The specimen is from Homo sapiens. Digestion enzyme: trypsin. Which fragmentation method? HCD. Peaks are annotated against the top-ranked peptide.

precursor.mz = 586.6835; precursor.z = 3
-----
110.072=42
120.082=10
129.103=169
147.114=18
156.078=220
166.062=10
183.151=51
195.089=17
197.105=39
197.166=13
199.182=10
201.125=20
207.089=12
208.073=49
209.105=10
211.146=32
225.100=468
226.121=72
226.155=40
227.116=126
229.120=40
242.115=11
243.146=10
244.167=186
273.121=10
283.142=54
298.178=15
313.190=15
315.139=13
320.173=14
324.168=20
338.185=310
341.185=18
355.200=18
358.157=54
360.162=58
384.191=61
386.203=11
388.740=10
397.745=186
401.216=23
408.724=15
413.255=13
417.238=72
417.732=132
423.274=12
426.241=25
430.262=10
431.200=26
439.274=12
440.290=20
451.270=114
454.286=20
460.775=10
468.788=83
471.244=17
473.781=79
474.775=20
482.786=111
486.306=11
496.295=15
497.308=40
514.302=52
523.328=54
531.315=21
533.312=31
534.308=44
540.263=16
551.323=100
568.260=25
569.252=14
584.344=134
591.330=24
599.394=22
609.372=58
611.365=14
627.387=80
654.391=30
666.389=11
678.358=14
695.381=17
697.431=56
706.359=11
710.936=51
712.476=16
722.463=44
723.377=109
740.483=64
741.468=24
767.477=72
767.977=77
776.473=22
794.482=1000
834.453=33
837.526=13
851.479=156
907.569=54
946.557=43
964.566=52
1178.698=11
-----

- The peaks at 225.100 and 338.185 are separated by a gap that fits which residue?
  Observed 113.085, residue mass 113.084, matched to leucine or isoleucine (L/I).

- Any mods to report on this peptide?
  None.

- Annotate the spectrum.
  147.114 -> y1 +K | 244.167 -> y2 +P | 440.290 -> y4 +PV | 497.308 -> y5 +G | 584.344 -> y6 +S | 697.431 -> y7 +L | 794.482 -> y8 +P | 397.745 -> y8²⁺ | 907.569 -> y9 +I | 454.286 -> y9²⁺ | 654.391 -> y13²⁺ | 710.936 -> y14²⁺ +I | 767.477 -> y15²⁺ +I | 225.100 -> b2 +SH | 338.185 -> b3 +I | 451.270 -> b4 +I | 723.377 -> b7 +TGN | 851.479 -> b8 +K | 426.241 -> b8²⁺ | 964.566 -> b9 +I | 482.786 -> b9²⁺ | 531.315 -> b10²⁺ +P | 129.103 -> y1-H2O | 226.155 -> y2-H2O | 776.473 -> y8-H2O | 388.740 -> y8-H2O²⁺ | 207.089 -> b2-H2O | 320.173 -> b3-H2O | 534.308 -> b5-H2O | 591.330 -> b6-H2O | 706.359 -> b7-NH3 | 834.453 -> b8-NH3 | 417.238 -> b8-H2O²⁺ | 417.732 -> b8-NH3²⁺ | 946.557 -> b9-H2O | 473.781 -> b9-H2O²⁺ | 197.105 -> a2 | 423.274 -> a4 | 183.151 -> int(IP-CO) | 201.125 -> int(LS) | 211.146 -> int(IP) | 242.115 -> int(SGP) | 243.146 -> int(NK) | 273.121 -> int(TGN) | 298.178 -> int(PLS) | 341.185 -> int(SGPV) | 355.200 -> int(PLSG) | 386.203 -> int(ITGN) | 401.216 -> int(TGNK) | 413.255 -> int(GNKI) | 551.323 -> int(PLSGPV) | 110.072 -> immonium H | 767.977 -> y15²⁺ iso1

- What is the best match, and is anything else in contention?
  - SHIITGNKIPLSGPVPK (near certain, 99%)

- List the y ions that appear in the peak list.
  y1, y2, y4, y5, y6, y7, y8, y9, y13, y14 and y15.

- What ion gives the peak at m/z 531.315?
  The ion b10²⁺ gives the peak at m/z 531.315; it corresponds to the first 10 residues (SHIITGNKIP), charge 2+.

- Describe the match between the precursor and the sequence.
  Theory gives m/z 586.6806; the error is then +5.0 ppm.

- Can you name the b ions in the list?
  b2, b3, b4, b7, b8, b9 and b10.